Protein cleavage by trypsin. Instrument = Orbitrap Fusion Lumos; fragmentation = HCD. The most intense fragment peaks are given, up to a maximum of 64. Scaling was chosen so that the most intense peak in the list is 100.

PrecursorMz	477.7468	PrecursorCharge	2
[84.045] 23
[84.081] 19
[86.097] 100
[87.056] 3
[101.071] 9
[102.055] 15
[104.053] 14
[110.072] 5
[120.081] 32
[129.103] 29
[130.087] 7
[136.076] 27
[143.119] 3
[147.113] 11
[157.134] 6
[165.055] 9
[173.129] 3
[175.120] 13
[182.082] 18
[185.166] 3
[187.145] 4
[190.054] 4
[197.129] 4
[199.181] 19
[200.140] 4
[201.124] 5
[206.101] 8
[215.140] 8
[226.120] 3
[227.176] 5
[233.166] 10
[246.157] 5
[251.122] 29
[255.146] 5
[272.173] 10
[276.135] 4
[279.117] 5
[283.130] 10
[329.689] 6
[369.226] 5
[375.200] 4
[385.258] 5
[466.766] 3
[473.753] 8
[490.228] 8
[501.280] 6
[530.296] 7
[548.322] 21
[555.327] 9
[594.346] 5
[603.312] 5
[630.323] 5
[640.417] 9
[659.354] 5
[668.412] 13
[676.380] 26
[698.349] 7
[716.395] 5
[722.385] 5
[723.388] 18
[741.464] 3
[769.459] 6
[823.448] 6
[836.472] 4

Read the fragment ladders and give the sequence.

Precursor: m/z 477.7468; charge: 2+; neutral mass: 953.479 Da.

y ladder, starting at 19.018 for water plus a proton, read from the C-terminus:
y1 175.120: +156.102 = R
y2 272.173: +97.053 = P
y3 385.258: +113.085 = L/I
y4 548.322: +163.064 = Y
y5 676.380: +128.058 = Q
y6 823.448: +147.068 = F
Subtract the last y ion from the whole peptide (MH+): 131.04 = M

So the match is MFQYLPR, and its mass works out to 953.479 Da. Note that the steps do not separate L from I.

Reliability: 0.99
Marked peaks:
y1	175.120
y2	272.173
y3	385.258
y4	548.322
y5	676.380
y6	823.448
b2	279.117
y2-NH3	255.146
y5-NH3	659.354
a2	251.122
FQ internal	276.135
Imm-Q-NH3	84.045
Imm-L/I	86.097
Imm-Q	101.071
Imm-M	104.053
Imm-F	120.081
Imm-Y	136.076